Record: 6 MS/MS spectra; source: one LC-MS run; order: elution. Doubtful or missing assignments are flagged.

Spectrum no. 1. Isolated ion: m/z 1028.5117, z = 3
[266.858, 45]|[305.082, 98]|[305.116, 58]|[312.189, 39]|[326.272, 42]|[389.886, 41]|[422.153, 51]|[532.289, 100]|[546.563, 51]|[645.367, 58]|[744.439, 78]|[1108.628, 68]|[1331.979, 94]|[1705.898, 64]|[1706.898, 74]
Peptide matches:
1. NAQTIC[Carbamidomethyl]NFINNSPGGTEGVNLHVIAQGTR as its M+1 isotope (0.45)
Neutral mass: 3082.513 Da (M+1 peak)
Assignments: 422.153 -> int. C[Carbamidomethyl]NF, 532.289 -> y5, 645.367 -> y6, 744.439 -> y7, 1108.628 -> y10, 1705.898 -> y17, 1706.898 -> y17 isotope

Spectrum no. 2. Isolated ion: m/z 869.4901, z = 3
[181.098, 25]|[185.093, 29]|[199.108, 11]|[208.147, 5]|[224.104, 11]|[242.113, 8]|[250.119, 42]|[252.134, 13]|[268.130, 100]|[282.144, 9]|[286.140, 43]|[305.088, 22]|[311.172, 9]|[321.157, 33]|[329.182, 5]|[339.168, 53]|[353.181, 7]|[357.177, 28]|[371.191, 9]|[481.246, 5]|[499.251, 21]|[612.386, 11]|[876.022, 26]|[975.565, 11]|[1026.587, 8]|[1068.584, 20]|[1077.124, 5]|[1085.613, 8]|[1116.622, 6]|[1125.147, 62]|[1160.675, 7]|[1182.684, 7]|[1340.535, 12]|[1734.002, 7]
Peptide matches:
1. SPTAPTTAQPTIQILPGYRPGILGR as its M+1 isotope (0.90)
Chemical formula: C117H193N33O34
Share of listed intensity explained: 71%
Backbone bonds with an ion: 7 of 24
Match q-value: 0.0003
Neutral mass: 2605.448 Da (M+1 peak)
Assignments: 181.098 -> int. PT-H2O, 185.093 -> b2, 199.108 -> int. PT, 268.130 -> b3-H2O, 286.140 -> b3, 329.182 -> a4, 339.168 -> b4-H2O, 357.177 -> b4, 371.191 -> int. TAPT, 499.251 -> int. PTTAQ, 612.386 -> y6, 876.022 -> y16²⁺, 975.565 -> y18²⁺, 1068.584 -> y10-NH3, 1085.613 -> y10, 1116.622 -> y21-NH3²⁺, 1125.147 -> y21²⁺, 1160.675 -> y22²⁺, 1734.002 -> y16-NH3

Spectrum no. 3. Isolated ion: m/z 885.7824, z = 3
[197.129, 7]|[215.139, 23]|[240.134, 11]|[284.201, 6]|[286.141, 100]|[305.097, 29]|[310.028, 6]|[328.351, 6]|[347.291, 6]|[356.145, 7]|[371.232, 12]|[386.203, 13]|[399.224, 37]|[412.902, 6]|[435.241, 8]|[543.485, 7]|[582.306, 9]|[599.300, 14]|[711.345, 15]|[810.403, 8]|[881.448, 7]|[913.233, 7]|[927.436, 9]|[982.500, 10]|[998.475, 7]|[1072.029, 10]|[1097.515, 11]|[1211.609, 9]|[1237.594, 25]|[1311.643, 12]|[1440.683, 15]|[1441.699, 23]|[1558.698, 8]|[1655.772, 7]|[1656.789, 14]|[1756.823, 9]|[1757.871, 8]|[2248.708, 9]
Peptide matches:
1. GVEIISGLQ[Deamidated]TSQETLDTAVEFC[Carbamidomethyl]KK as its M+1 isotope (0.40)
2. GVEIISGLQTSQETLDTAVEFC[Carbamidomethyl]KK as its M+2 isotope (0.40)
3. GVEIISGLQTSQ[Deamidated]ETLDTAVEFC[Carbamidomethyl]KK as its M+1 isotope (0.05)
Deamidation and a 13C precursor both add about 1 Da.
Neutral mass: 2654.325 Da (M+1 peak)
Assignments (best match): 197.129 -> int. TL-H2O, 215.139 -> int. TL, 286.141 -> b3, 399.224 -> b4, 435.241 -> y3, 582.306 -> y4, 711.345 -> y5, 810.403 -> y6, 881.448 -> y7, 982.500 -> y8, 1072.029 -> y19²⁺, 1097.515 -> y9, 1311.643 -> y11, 1440.683 -> y12, 1655.772 -> y14, 1656.789 -> y14 isotope, 1756.823 -> y15

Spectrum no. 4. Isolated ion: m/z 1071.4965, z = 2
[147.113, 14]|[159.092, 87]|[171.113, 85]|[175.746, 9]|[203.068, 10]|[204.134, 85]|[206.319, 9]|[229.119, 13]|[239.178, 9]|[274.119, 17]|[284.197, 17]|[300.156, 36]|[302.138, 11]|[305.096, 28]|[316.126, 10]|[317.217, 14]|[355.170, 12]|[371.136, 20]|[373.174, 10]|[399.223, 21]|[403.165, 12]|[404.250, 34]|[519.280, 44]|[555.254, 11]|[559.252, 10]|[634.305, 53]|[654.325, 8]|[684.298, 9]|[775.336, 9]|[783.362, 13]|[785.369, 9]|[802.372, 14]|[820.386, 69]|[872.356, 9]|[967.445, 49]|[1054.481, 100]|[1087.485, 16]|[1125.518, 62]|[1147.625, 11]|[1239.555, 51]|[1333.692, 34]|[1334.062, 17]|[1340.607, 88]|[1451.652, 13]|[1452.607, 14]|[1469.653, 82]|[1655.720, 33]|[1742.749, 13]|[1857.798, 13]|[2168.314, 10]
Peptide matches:
1. VALDSWETNASFWDDSIGK as its M+1 isotope (0.99)
Chemical formula: C96H137N23O33
Share of listed intensity explained: 83%
Backbone bonds with an ion: 17 of 18
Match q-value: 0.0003
Neutral mass: 2140.978 Da (M+1 peak)
Assignments: 147.113 -> y1, 159.092 -> W immonium, 171.113 -> b2, 203.068 -> int. DS, 204.134 -> y2, 229.119 -> int. LD, 274.119 -> int. SW, 284.197 -> b3, 300.156 -> int. ALD, 316.126 -> int. WE, 317.217 -> y3, 373.174 -> int. DSIG, 399.223 -> b4, 404.250 -> y4, 519.280 -> y5, 634.305 -> y6, 654.325 -> b6-H2O, 783.362 -> b7-H2O, 802.372 -> y7-H2O, 820.386 -> y7, 967.445 -> y8, 1054.481 -> y9, 1087.485 -> b10, 1125.518 -> y10, 1239.555 -> y11, 1340.607 -> y12, 1451.652 -> y13-H2O, 1452.607 -> y13-NH3, 1469.653 -> y13, 1655.720 -> y14, 1742.749 -> y15, 1857.798 -> y16

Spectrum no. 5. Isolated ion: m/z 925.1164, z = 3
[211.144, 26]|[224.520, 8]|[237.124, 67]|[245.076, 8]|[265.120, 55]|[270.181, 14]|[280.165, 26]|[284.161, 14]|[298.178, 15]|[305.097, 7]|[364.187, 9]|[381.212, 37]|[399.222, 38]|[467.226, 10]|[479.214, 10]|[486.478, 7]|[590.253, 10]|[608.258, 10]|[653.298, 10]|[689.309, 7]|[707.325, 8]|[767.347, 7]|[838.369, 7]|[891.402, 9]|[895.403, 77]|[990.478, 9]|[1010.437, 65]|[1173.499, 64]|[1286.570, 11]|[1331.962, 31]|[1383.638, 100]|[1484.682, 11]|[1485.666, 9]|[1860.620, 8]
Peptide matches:
1. TYVDEVSPVPSITPLYN[Deamidated]GANWYER as its M+2 isotope (0.90)
Chemical formula: C127H183N29O41
Share of listed intensity explained: 87%
Backbone bonds with an ion: 16 of 23
Neutral mass: 2772.327 Da (M+2 peak)
Assignments: 211.144 -> int. PL, 237.124 -> a2, 245.076 -> int. DE, 265.120 -> b2, 280.165 -> int. PSI-H2O, 284.161 -> int. VSP, 298.178 -> int. PSI, 364.187 -> b3, 381.212 -> int. SPVP, 399.222 -> int. PSIT, 467.226 -> y3, 479.214 -> b4, 608.258 -> b5, 653.298 -> y4, 689.309 -> b6-H2O, 707.325 -> b6, 767.347 -> y5, 891.402 -> b8, 895.403 -> y7, 990.478 -> b9, 1010.437 -> y8, 1173.499 -> y9, 1286.570 -> y10, 1383.638 -> y11, 1484.682 -> y12

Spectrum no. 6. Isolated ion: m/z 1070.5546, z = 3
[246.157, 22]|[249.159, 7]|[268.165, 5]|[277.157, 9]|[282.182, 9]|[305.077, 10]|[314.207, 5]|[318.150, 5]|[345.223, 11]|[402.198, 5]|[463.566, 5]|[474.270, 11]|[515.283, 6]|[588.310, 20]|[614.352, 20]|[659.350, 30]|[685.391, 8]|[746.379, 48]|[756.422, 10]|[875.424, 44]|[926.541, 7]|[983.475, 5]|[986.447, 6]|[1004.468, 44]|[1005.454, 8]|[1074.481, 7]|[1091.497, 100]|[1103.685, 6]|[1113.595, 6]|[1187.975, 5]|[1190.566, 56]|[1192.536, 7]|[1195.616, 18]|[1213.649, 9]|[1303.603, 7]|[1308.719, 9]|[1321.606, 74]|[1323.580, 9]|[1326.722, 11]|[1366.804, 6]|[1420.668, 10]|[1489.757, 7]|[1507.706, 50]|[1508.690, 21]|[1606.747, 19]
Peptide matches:
1. VITSGGVAAGLDATLYLVSVMVSEESANEVAR as its M+1 isotope (0.99)
Chemical formula: C138H230N36O49S
Share of listed intensity explained: 86%
Backbone bonds with an ion: 22 of 31
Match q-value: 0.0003
Neutral mass: 3208.642 Da (M+1 peak)
Assignments: 246.157 -> y2, 249.159 -> int. LY-CO, 277.157 -> int. LY, 314.207 -> b3, 318.150 -> int. SVM, 345.223 -> y3, 474.270 -> y4, 515.283 -> b6, 588.310 -> y5, 614.352 -> b7, 659.350 -> y6, 685.391 -> b8, 746.379 -> y7, 756.422 -> b9, 875.424 -> y8, 926.541 -> b11, 986.447 -> y9-H2O, 1004.468 -> y9, 1074.481 -> y10-NH3, 1091.497 -> y10, 1190.566 -> y11, 1195.616 -> b14-H2O, 1213.649 -> b14, 1303.603 -> y12-H2O, 1308.719 -> b15-H2O, 1321.606 -> y12, 1326.722 -> b15, 1420.668 -> y13, 1489.757 -> y30-H2O²⁺, 1507.706 -> y14, 1606.747 -> y15

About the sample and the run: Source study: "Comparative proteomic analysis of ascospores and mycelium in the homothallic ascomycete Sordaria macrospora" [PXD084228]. The material is from Sordaria macrospora. Sample details: genotype: wild type; medium: SWG medium. Enzyme: trypsin. Measured on Q Exactive HF (HCD).